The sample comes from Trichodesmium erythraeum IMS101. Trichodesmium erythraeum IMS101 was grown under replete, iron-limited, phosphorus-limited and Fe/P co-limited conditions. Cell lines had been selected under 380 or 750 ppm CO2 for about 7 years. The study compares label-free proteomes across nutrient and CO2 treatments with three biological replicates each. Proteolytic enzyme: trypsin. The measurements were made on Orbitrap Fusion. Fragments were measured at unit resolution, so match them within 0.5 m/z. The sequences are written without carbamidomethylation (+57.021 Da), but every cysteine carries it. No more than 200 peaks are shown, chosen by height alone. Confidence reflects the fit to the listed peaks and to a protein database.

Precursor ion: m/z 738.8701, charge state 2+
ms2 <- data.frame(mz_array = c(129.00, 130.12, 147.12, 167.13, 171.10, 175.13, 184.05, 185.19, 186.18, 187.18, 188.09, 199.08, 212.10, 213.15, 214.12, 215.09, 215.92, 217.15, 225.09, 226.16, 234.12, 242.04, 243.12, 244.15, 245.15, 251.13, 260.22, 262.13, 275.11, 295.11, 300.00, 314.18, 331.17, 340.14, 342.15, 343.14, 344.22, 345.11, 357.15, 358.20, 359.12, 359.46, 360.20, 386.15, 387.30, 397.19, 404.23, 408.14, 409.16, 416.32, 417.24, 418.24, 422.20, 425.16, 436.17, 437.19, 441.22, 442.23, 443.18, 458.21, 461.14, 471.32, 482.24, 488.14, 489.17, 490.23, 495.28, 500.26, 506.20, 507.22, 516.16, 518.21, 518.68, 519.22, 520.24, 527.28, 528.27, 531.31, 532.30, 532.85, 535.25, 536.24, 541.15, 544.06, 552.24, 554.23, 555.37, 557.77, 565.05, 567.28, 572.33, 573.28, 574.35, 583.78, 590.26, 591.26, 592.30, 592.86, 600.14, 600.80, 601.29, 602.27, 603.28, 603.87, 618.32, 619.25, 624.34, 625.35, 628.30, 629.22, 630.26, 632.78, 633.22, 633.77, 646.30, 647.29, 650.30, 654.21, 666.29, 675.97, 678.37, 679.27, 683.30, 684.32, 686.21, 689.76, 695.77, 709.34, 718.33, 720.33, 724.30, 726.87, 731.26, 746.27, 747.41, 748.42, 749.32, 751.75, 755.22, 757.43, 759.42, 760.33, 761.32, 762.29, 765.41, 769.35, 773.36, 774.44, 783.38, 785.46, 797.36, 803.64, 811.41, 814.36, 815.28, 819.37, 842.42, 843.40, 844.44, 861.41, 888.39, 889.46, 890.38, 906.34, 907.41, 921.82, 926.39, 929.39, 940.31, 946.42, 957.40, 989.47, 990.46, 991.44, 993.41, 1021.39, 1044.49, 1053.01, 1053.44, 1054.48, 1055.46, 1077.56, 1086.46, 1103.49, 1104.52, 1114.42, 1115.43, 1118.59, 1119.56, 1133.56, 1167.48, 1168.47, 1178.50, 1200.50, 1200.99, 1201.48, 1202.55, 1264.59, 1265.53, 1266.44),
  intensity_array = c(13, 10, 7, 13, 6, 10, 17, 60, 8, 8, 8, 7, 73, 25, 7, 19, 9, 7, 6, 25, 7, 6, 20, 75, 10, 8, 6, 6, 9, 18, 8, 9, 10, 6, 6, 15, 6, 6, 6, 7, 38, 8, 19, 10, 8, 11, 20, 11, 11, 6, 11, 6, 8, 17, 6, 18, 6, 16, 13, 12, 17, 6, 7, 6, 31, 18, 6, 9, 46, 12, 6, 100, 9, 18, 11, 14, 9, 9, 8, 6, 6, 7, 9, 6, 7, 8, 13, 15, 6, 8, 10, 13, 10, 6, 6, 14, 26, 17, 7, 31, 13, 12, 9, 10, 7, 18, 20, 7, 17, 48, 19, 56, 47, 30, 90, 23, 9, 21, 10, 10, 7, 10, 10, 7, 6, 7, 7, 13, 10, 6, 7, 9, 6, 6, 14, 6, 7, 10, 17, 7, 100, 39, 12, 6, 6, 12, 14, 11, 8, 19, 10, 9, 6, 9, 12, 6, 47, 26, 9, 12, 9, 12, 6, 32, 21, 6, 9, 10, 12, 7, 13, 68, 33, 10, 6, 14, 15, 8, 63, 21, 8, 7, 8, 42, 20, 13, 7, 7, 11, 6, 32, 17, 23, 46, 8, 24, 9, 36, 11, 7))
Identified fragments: 147.12 [y1 +K], 244.15 [y2 +P], 404.23 [y3 +C], 461.14 [y4 +G], 518.21 [y5 +G], 646.30 [y6 +Q], 759.42 [y7 +I], 906.34 [y8 +M[Oxidation]], 1053.44 [y9 +F], 527.28 [y9²⁺], 1167.48 [y10 +N], 1264.59 [y11 +P], 632.78 [y11²⁺], 213.15 [b2 +VI], 718.33 [b6], 226.16 [y2-H2O], 386.15 [y3-H2O], 554.23 [b5-NH3], 814.36 [b7-NH3], 185.19 [a2], 647.29 [y6+i], 760.33 [y7+i], 907.41 [y8+i], 1054.48 [y9+i], 1168.47 [y10+i], 1265.53 [y11+i]
Peptide call: VIPNFM[Oxidation]IQGGCPK, confident
Backbone bonds with an ion: 11 of 12 | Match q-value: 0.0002 | Species: Trichodesmium erythraeum | Order taken from the database: V1-I2